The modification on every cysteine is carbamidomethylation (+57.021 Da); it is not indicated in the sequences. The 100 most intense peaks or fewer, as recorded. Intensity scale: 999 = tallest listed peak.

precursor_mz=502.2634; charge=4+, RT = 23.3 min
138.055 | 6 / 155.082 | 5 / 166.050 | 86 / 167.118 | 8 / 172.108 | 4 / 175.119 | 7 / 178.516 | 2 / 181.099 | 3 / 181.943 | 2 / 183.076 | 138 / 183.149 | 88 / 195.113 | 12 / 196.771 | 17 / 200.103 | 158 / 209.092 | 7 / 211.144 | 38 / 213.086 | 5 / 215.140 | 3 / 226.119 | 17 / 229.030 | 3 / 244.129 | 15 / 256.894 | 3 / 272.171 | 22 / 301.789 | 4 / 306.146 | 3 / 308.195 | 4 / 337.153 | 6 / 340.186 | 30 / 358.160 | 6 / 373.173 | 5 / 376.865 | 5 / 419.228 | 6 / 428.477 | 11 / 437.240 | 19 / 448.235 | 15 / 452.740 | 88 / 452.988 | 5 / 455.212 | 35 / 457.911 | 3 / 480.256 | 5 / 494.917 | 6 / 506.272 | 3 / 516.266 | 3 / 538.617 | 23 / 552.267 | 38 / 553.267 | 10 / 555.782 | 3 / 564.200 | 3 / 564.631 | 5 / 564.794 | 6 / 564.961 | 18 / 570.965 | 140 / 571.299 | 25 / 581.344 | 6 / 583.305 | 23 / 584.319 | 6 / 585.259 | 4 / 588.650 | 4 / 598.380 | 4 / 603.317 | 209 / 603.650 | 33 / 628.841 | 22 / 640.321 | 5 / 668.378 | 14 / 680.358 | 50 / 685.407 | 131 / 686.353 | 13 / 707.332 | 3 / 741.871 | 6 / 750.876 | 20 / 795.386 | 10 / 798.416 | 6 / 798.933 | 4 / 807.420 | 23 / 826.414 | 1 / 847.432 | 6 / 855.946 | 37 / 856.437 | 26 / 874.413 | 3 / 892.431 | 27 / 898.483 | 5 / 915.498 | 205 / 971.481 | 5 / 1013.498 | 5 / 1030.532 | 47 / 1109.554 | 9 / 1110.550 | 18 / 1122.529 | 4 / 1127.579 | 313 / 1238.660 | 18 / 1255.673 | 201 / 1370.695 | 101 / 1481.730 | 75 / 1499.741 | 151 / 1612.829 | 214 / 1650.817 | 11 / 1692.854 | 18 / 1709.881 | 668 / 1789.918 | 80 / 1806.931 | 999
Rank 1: AQPPLEDKPDTESGLRPR
Confidence: very strong
Alternatives: -
PTMs: none
Precursor error: +0.8 ppm
Explained intensity: 79%
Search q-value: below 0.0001
From protein: Xylose isomerase-like TIM barrel domain-containing protein (SMACR_01517, A0A8S8ZCJ0)
Position in protein: 222-239
Measured neutral mass: 2005.024 Da
Order not shown by the fragments: A1-Q2, T11-E12, G14-R16
Identified fragments: 175.119 (y1), 272.171 (y2), 598.380 (y5), 685.407 (y6), 915.498 (y8), 1030.532 (y9), 1127.579 (y10), 1255.673 (y11), 419.228 (y11³⁺), 1370.695 (y12), 1499.741 (y13), 1612.829 (y14), 1709.881 (y15), 1806.931 (y16), 200.103 (b2), 668.378 (y6-NH3), 1013.498 (y9-NH3), 1110.550 (y10-NH3), 555.782 (y10-NH3²⁺), 1481.730 (y13-H2O), 1692.854 (y15-NH3), 1789.918 (y16-NH3), 183.076 (b2-NH3), 172.108 (a2), 167.118 (PP-CO internal), 183.149 (PL-CO internal), 195.113 (PP internal), 211.144 (PL internal), 213.086 (PD internal), 226.119 (QP internal), 244.129 (DK internal), 308.195 (PPL internal), 340.186 (PLE internal), 358.160 (LED internal), 373.173 (EDK internal), 437.240 (PPLE internal), 455.212 (PLED internal), 552.267 (PPLED internal), 583.305 (PLEDK internal), 680.358 (PPLEDK internal), 553.267 (PPLED internal iso1)

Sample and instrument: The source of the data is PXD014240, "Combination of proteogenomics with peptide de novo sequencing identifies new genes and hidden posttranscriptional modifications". Sample species: Sordaria macrospora. The sample: strain: R19027 (wild type); genotype: wild type; genome: PRJNA391581; material: mycelium; time: 7 days; medium: BMM liquid medium; method: trypsin digestion, pH 8. Enzyme used for proteolysis: trypsin.